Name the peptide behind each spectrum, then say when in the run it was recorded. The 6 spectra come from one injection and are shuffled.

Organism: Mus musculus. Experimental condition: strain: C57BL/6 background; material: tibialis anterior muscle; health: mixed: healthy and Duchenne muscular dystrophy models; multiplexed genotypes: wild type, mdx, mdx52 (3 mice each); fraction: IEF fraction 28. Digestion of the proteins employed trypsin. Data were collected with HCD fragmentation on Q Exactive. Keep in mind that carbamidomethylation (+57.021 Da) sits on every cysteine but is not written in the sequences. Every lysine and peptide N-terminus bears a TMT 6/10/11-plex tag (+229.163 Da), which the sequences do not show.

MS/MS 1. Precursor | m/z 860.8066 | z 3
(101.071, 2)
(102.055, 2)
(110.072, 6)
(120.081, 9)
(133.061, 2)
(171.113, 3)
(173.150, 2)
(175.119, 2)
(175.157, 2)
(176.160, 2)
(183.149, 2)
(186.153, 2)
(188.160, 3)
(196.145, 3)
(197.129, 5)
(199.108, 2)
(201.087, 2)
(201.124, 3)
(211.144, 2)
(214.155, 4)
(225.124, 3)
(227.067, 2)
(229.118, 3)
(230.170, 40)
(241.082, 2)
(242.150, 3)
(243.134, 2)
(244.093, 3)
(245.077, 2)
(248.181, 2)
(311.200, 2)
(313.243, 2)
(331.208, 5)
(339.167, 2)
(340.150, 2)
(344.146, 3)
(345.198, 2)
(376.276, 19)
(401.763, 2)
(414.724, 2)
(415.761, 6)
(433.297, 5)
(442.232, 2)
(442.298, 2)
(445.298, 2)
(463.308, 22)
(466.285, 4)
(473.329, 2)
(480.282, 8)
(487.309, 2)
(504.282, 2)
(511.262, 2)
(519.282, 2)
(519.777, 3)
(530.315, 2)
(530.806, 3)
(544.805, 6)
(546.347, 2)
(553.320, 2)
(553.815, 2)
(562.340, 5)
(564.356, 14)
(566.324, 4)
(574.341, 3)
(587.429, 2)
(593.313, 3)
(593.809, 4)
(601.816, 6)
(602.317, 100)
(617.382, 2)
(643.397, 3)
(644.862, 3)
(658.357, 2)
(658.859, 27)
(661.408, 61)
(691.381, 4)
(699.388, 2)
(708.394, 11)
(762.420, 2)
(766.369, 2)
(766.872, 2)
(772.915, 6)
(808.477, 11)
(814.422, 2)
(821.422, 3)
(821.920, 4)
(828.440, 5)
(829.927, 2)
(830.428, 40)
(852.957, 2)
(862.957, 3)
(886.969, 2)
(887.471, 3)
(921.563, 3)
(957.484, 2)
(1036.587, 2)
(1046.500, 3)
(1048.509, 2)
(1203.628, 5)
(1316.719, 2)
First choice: KNEEEDIVEDLFPTSK, 0.99
Fragment ions:
| m/z | ion |
|---|---|
| 102.06 | imm(E) |
| 120.08 | imm(F) |
| 171.11 | internal PT-CO |
| 199.11 | internal PT |
| 201.12 | internal DI-CO |
| 227.07 | internal ED-H2O |
| 229.12 | internal DI |
| 230.17 | tag ion |
| 244.09 | internal NE |
| 245.08 | internal ED |
| 331.21 | y4^2+ |
| 344.15 | internal VED |
| 376.28 | y1 |
| 415.76 | b3^2+ |
| 445.30 | y2-H2O |
| 463.31 | y2 |
| 480.28 | b4^2+ |
| 544.81 | b5^2+ |
| 546.35 | y3-H2O |
| 564.36 | y3 |
| 587.43 | b1 |
| 593.31 | b6-H2O^2+ |
| 593.81 | b6-NH3^2+ |
| 602.32 | b6^2+ |
| 643.40 | y4-H2O |
| 658.86 | b7^2+ |
| 661.41 | y4 |
| 699.39 | b8-H2O^2+ |
| 708.39 | b8^2+ |
| 772.92 | b9^2+ |
| 808.48 | y5 |
| 821.42 | b10-H2O^2+ |
| 821.92 | b10-NH3^2+ |
| 830.43 | b10^2+ |
| 886.97 | b11^2+ |
| 887.47 | b11^2+ M+1 |
| 921.56 | y6 |
| 1036.59 | y7 |
| 1203.63 | b6 |
| 1316.72 | b7 |
Retention time: 52.8 min

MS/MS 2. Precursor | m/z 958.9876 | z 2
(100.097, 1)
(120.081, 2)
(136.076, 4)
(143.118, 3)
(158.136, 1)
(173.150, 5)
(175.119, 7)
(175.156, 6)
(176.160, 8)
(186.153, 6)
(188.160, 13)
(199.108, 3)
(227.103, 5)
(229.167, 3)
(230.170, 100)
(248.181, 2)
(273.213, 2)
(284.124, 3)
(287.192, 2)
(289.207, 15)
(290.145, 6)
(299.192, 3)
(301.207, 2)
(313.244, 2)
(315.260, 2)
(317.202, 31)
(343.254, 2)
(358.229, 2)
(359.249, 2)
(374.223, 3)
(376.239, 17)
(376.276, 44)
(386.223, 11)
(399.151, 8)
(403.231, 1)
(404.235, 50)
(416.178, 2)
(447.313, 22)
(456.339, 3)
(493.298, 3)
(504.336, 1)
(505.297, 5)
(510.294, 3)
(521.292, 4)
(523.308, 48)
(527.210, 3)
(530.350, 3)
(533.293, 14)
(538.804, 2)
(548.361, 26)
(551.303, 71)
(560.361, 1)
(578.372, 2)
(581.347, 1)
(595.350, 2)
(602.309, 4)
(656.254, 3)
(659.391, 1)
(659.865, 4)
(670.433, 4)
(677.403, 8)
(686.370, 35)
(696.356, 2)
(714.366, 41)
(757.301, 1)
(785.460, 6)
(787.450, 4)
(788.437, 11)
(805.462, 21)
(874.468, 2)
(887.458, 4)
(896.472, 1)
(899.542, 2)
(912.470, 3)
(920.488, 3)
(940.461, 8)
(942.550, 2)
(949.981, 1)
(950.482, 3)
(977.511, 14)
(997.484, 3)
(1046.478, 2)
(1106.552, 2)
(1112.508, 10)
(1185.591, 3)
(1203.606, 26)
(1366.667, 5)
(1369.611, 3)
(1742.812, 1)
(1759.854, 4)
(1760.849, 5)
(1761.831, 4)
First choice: SSFYPEGDQETAK, 0.99
Fragment ions:
| m/z | ion |
|---|---|
| 120.08 | imm(F) |
| 136.08 | imm(Y) |
| 199.11 | internal PE-CO |
| 227.10 | internal PE |
| 230.17 | tag ion |
| 284.12 | internal PEG |
| 289.21 | a1 |
| 317.20 | b1 |
| 359.25 | y1-NH3 |
| 376.24 | a2 |
| 376.28 | y1 |
| 386.22 | b2-H2O |
| 399.15 | internal PEGD |
| 404.24 | b2 |
| 447.31 | y2 |
| 523.31 | a3 |
| 527.21 | internal PEGDQ |
| 530.35 | y3-H2O |
| 533.29 | b3-H2O |
| 548.36 | y3 |
| 551.30 | b3 |
| 602.31 | y9^2+ |
| 656.25 | internal PEGDQE |
| 659.39 | y4-H2O |
| 677.40 | y4 |
| 686.37 | a4 |
| 696.36 | b4-H2O |
| 714.37 | b4 |
| 787.45 | y5-H2O |
| 788.44 | y5-NH3 |
| 805.46 | y5 |
| 912.47 | a6 |
| 920.49 | y6 |
| 940.46 | b6 |
| 949.98 | prec-H2O^2+ |
| 977.51 | y7 |
| 997.48 | b7 |
| 1106.55 | y8 |
| 1112.51 | b8 |
| 1185.59 | y9-H2O |
| 1203.61 | y9 |
| 1366.67 | y10 |
| 1369.61 | b10 |
Retention time: 35.7 min

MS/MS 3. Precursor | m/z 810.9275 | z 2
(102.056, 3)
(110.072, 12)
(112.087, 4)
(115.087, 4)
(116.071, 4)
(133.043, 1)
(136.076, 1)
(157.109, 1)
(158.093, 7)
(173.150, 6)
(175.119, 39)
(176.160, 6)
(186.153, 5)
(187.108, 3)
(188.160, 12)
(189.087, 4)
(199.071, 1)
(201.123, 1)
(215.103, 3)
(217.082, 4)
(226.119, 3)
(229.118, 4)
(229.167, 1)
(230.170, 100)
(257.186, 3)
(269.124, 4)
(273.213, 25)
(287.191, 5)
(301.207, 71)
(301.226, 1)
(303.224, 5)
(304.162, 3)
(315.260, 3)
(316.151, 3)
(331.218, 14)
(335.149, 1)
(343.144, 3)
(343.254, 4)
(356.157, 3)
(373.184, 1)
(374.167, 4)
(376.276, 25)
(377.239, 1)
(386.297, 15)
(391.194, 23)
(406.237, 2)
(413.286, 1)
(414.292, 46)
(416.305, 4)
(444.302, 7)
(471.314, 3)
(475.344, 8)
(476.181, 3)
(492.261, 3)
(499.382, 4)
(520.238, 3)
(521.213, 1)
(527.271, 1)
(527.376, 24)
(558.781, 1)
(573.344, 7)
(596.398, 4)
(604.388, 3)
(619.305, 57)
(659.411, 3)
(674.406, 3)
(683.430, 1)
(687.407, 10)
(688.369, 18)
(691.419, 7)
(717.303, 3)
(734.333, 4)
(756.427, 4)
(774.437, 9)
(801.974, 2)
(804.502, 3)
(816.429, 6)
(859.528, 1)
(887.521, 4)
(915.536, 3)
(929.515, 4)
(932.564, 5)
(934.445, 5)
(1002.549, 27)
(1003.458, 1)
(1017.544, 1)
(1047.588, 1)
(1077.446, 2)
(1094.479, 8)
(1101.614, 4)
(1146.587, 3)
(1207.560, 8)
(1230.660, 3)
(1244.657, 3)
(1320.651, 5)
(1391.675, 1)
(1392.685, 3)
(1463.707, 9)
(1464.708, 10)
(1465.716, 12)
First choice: AIICSIDVESER, 0.99
Fragment ions:
| m/z | ion |
|---|---|
| 102.06 | imm(E) |
| 112.09 | imm(R-NH3) |
| 133.04 | imm(C(cam)) |
| 157.11 | y1-H2O |
| 158.09 | y1-NH3 |
| 175.12 | y1 |
| 187.11 | internal DV-CO |
| 189.09 | internal ES-CO |
| 199.07 | internal ES-H2O |
| 201.12 | internal SI |
| 215.10 | internal DV |
| 217.08 | internal ES |
| 229.12 | internal ID |
| 230.17 | tag ion |
| 273.21 | a1 |
| 301.21 | b1 |
| 304.16 | y2 |
| 316.15 | internal SID |
| 373.18 | y3-H2O |
| 374.17 | y3-NH3 |
| 386.30 | a2 |
| 391.19 | y3 |
| 414.29 | b2 |
| 476.18 | internal CSID |
| 499.38 | a3 |
| 520.24 | y4 |
| 527.38 | b3 |
| 619.31 | y5 |
| 659.41 | a4 |
| 687.41 | b4 |
| 717.30 | y6-NH3 |
| 734.33 | y6 |
| 756.43 | b5-H2O |
| 774.44 | b5 |
| 859.53 | a6 |
| 887.52 | b6 |
| 934.45 | y8 |
| 1002.55 | b7 |
| 1077.45 | y9-NH3 |
| 1094.48 | y9 |
| 1101.61 | b8 |
| 1207.56 | y10 |
| 1230.66 | b9 |
| 1320.65 | y11 |
Retention time: 45.8 min

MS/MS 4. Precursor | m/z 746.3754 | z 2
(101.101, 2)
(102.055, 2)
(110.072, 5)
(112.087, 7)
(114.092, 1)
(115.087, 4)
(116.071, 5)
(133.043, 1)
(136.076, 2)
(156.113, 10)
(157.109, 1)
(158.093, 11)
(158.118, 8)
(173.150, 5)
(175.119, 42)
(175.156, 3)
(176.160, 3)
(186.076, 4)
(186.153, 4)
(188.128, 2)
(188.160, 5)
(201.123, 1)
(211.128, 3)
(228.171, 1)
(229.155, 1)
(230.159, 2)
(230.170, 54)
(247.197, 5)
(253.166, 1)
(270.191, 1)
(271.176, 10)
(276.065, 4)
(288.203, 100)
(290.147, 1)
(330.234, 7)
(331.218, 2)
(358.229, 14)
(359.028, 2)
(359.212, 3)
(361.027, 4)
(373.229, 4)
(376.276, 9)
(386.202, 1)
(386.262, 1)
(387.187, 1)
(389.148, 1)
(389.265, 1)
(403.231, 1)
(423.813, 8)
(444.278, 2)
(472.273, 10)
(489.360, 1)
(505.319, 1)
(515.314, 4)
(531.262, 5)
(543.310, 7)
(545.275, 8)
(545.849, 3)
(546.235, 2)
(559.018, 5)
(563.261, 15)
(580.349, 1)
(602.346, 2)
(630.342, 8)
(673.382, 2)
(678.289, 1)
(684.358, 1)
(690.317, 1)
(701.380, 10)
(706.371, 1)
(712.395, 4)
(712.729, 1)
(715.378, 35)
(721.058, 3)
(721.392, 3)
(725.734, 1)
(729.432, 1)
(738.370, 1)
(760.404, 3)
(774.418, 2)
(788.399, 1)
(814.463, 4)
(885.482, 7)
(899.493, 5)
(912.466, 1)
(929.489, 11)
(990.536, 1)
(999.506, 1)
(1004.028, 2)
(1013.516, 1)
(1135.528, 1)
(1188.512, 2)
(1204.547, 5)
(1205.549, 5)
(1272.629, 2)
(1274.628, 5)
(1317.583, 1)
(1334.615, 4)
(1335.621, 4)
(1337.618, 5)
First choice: QNASALDCDLR, 0.99
Fragment ions:
| m/z | ion |
|---|---|
| 112.09 | imm(R-NH3) |
| 133.04 | imm(C(cam)) |
| 157.11 | y1-H2O |
| 158.09 | y1-NH3 |
| 175.12 | y1 |
| 230.17 | tag ion |
| 270.19 | y2-H2O |
| 271.18 | y2-NH3 |
| 276.07 | internal DC |
| 288.20 | y2 |
| 330.23 | a1 |
| 358.23 | b1 |
| 386.20 | y3-NH3 |
| 387.19 | y6-H2O^2+ |
| 389.15 | internal LDC |
| 403.23 | y3 |
| 444.28 | a2 |
| 472.27 | b2 |
| 515.31 | a3 |
| 543.31 | b3 |
| 546.24 | y4-NH3 |
| 563.26 | y4 |
| 602.35 | a4 |
| 630.34 | b4 |
| 673.38 | a5 |
| 678.29 | y5 |
| 684.36 | b5-NH3 |
| 701.38 | b5 |
| 814.46 | b6 |
| 912.47 | b7-NH3 |
| 929.49 | b7 |
| 1204.55 | b9 |
| 1205.55 | b9 M+1 |
Retention time: 30.7 min

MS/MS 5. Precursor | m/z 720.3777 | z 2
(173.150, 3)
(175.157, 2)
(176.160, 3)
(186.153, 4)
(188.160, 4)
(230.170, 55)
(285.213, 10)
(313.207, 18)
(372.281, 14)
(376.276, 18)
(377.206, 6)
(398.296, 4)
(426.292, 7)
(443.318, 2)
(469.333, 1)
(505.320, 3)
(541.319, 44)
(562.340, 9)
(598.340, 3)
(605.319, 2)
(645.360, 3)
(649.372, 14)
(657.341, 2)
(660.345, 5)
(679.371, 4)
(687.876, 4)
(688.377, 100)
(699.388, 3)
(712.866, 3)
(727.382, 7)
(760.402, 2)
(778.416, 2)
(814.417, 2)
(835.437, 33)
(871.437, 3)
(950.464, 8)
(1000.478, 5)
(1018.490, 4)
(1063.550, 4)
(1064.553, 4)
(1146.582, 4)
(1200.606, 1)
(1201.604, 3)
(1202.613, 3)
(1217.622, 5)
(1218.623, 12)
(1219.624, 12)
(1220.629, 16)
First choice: M(ox)IDGESGEK, 0.99
Fragment ions:
| m/z | ion |
|---|---|
| 230.17 | tag ion |
| 376.28 | y1 |
| 377.21 | b1 |
| 426.29 | b2-CH4SO |
| 505.32 | y2 |
| 541.32 | b3-CH4SO |
| 562.34 | y3 |
| 598.34 | b4-CH4SO |
| 605.32 | b3 |
| 649.37 | y4 |
| 688.38 | prec-CH4SO^2+ |
| 727.38 | b5-CH4SO |
| 760.40 | y5-H2O |
| 778.42 | y5 |
| 814.42 | b6-CH4SO |
| 835.44 | y6 |
| 871.44 | b7-CH4SO |
| 950.46 | y7 |
| 1000.48 | b8-CH4SO |
| 1063.55 | y8 |
| 1064.55 | y8 M+1 |
Retention time: 23.5 min

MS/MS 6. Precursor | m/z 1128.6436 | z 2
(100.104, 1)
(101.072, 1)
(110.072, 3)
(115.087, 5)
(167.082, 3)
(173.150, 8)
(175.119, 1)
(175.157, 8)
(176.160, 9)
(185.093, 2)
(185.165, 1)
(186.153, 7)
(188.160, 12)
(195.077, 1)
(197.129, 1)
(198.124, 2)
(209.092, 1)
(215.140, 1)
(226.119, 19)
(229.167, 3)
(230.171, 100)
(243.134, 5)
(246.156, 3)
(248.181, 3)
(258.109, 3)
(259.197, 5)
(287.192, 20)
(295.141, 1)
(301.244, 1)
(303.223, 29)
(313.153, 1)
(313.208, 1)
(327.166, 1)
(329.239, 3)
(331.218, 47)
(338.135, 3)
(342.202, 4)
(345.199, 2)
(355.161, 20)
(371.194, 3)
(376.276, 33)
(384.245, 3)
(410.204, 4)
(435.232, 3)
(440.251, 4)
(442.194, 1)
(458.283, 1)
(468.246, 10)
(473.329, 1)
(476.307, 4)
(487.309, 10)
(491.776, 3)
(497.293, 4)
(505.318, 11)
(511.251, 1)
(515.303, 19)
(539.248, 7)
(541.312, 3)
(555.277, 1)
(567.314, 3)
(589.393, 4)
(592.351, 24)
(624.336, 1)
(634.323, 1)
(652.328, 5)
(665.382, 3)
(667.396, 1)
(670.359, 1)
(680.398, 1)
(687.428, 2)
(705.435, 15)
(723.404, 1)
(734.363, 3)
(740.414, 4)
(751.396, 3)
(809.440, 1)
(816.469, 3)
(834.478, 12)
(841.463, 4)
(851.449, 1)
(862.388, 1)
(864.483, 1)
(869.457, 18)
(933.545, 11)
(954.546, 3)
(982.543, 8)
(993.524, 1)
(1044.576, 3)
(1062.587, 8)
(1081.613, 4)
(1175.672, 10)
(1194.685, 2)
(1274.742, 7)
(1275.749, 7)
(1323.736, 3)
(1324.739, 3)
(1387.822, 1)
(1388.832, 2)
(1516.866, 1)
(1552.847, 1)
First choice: TPSPQEIVLEVELSEK, 0.99
Fragment ions:
| m/z | ion |
|---|---|
| 101.07 | imm(Q) |
| 167.08 | internal PS-H2O |
| 185.09 | internal PS |
| 198.12 | internal PQ-CO |
| 215.14 | internal EI-CO |
| 226.12 | internal PQ |
| 230.17 | tag ion |
| 243.13 | internal EI |
| 258.11 | internal QE |
| 295.14 | internal SPQ-H2O |
| 303.22 | a1 |
| 313.15 | internal SPQ |
| 331.22 | b1 |
| 342.20 | internal EIV |
| 355.16 | internal PQE |
| 371.19 | internal QEI |
| 376.28 | y1 |
| 410.20 | internal PSPQ |
| 442.19 | internal SPQE |
| 468.25 | internal PQEI |
| 487.31 | a3 |
| 497.29 | b3-H2O |
| 505.32 | y2 |
| 515.30 | b3 |
| 539.25 | internal PSPQE |
| 567.31 | internal PQEIV |
| 592.35 | y3 |
| 652.33 | internal PSPQEI |
| 680.40 | internal PQEIVL |
| 687.43 | y4-H2O |
| 705.44 | y4 |
| 740.41 | b5 |
| 816.47 | y5-H2O |
| 834.48 | y5 |
| 841.46 | a6 |
| 851.45 | b6-H2O |
| 869.46 | b6 |
| 933.55 | y6 |
| 954.55 | a7 |
| 982.54 | b7 |
| 1044.58 | y7-H2O |
| 1062.59 | y7 |
| 1081.61 | b8 |
| 1175.67 | y8 |
| 1194.69 | b9 |
| 1274.74 | y9 |
| 1275.75 | y9 M+1 |
| 1323.74 | b10 |
| 1324.74 | b10 M+1 |
| 1387.82 | y10 |
| 1388.83 | y10 M+1 |
| 1516.87 | y11 |
Retention time: 57.7 min